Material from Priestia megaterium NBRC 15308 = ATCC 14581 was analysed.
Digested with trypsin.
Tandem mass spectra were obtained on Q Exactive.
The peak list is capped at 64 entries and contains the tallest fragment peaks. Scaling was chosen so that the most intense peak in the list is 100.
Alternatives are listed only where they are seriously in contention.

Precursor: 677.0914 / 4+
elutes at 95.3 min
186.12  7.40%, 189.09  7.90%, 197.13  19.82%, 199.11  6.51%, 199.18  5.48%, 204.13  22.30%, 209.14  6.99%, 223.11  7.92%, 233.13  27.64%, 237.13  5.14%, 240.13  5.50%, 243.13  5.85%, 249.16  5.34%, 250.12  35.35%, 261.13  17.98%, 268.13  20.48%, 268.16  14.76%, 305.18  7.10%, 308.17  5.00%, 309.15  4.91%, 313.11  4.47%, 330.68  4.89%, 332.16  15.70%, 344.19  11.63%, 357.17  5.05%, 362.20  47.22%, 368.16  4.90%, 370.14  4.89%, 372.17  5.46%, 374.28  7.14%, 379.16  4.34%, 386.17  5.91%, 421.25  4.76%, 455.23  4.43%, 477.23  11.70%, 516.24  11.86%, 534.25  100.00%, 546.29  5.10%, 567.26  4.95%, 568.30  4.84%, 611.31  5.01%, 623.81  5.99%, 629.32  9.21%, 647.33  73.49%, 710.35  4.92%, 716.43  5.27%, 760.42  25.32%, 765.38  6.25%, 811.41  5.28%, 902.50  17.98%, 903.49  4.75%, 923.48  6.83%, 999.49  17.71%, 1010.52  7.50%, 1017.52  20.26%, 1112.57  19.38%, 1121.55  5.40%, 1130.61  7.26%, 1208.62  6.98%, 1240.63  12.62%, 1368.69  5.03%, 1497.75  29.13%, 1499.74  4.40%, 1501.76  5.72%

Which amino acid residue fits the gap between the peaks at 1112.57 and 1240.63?
With a residue mass of 128.06, glutamine (Q) matches the gap of 128.06.

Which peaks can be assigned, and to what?
204.13 [y2 +GK], 305.18 [y3 +T], 362.20 [y4 +G], 477.23 [y5 +D], 534.25 [y6 +G], 647.33 [y7 +I], 760.42 [y8 +L], 923.48 [y9 +Y], 1010.52 [y10 +S], 1208.62 [y12 +PT], 189.09 [b2 +TS], 999.49 [b10], 1112.57 [b11 +I], 1240.63 [b12 +Q], 1368.69 [b14 +GA], 1497.75 [b15 +E], 186.12 [y2-H2O], 344.19 [y4-H2O], 516.24 [y6-H2O], 629.32 [y7-H2O], 199.11 [int. PT], 209.14 [int. HV-CO], 237.13 [int. HV], 308.17 [int. AHV], 386.17 [int. QGAE], 421.25 [int. LAHV]

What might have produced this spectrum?
1) TSTTGMLAHVIQGAEPTSYLIGDGTGK, 0.99

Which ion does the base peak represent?
Peak m/z 534.25 -> y6: the last 6 residues (GDGTGK), charge 1+.